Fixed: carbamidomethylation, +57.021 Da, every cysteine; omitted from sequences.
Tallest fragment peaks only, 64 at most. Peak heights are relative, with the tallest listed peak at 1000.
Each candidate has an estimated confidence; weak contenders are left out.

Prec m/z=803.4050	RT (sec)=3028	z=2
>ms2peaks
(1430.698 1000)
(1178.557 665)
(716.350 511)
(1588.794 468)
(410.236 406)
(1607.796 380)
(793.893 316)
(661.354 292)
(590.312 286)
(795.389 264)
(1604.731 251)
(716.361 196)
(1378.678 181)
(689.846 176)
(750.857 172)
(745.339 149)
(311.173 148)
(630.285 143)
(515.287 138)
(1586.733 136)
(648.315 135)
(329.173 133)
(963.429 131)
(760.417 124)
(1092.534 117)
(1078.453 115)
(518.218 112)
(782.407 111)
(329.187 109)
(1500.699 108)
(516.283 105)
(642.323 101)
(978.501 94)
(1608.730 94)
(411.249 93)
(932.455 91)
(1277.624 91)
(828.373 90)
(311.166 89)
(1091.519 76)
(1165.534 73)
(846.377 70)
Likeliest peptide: unknown
Observed mass: 1604.795 Da

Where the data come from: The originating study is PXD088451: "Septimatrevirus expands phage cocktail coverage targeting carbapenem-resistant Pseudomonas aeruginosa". enzyme=trypsin. The spectra were recorded on timsTOF HT.